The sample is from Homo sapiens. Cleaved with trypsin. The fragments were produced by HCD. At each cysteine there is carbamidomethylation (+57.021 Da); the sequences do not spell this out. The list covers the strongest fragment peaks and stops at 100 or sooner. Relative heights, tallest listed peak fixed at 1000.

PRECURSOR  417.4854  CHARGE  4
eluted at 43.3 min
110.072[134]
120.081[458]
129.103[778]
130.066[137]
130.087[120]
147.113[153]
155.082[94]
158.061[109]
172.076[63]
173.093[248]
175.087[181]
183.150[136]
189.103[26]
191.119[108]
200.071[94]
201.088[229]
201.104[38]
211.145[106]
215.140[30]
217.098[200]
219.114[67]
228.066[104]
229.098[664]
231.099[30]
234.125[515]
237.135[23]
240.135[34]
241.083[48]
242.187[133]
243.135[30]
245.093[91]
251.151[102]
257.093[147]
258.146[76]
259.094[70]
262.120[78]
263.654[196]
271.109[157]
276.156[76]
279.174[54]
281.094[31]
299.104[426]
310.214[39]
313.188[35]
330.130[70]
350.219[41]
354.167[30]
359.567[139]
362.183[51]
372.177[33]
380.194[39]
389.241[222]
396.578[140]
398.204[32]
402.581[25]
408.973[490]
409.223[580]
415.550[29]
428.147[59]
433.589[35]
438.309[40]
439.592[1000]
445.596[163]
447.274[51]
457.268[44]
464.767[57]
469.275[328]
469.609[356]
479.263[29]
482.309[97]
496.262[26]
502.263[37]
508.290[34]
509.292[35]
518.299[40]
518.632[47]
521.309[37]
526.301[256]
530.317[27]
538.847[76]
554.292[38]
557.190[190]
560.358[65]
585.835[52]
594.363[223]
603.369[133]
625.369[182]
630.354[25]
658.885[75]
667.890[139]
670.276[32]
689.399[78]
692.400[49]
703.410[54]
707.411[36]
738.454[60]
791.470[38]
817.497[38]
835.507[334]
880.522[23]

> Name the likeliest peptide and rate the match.
1. NFAEQ[Deamidated]LKPLVHLEK (confidence 0.99)

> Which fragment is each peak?
147.113 y1
276.156 y2
389.241 y3
526.301 y4
263.654 y4++
625.369 y5
313.188 y5++
738.454 y6
835.507 y7
279.174 y7+++
482.309 y8++
538.847 y9++
359.567 y9+++
603.369 y10++
402.581 y10+++
667.890 y11++
445.596 y11+++
703.410 y12++
469.275 y12+++
518.299 y13+++
262.120 b2
129.103 y1-H2O
130.087 y1-NH3
258.146 y2-H2O
508.290 y4-H2O
817.497 y7-H2O
594.363 y10-H2O++
658.885 y11-H2O++
245.093 b2-NH3
234.125 a2
310.214 internal PLV
330.130 internal AEQ[Deamidated]
350.219 internal LVH
354.167 internal EQ[Deamidated]L-H2O
362.183 internal HLE-H2O
372.177 internal EQ[Deamidated]L
380.194 internal HLE
438.309 internal KPLV
447.274 internal PLVH
479.263 internal VHLE
560.358 internal PLVHL
689.399 internal PLVHLE
110.072 immonium H
120.081 immonium F
469.609 y12+++ M+1
518.632 y13+++ M+1